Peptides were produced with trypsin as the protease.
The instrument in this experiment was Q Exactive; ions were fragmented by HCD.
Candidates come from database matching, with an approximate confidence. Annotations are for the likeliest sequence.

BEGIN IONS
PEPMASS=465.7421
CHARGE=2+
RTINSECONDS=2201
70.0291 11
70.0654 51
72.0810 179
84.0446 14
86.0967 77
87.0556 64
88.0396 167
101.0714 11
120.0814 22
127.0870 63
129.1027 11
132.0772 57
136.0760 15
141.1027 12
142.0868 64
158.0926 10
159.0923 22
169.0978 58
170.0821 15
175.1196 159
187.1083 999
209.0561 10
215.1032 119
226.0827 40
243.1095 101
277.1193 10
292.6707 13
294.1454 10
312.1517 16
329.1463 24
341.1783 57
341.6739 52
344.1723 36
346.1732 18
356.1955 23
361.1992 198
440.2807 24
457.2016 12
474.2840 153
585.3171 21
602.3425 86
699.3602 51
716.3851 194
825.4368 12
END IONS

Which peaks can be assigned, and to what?
imm(V)	72.0810
imm(Q-NH3)	84.0446
imm(L/I)	86.0967
imm(N)	87.0556
a1	88.0396
imm(Q)	101.0714
y1-NH3	158.0926
imm(W)	159.0923
y1	175.1196
a2	187.1083
b2	215.1032
internal NQ	243.1095
b3	329.1463
y2-NH3	344.1723
internal NQL	356.1955
y2	361.1992
b4	457.2016
y3	474.2840
y4-NH3	585.3171
y4	602.3425
y5-NH3	699.3602
y5	716.3851

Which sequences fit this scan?
DVNQLWR
Confidence: 0.99

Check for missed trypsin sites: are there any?
No, none.

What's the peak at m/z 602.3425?
m/z 602.3425: y4, the last 4 residues (QLWR), charge 1+.

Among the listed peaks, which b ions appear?
b2, b3 and b4.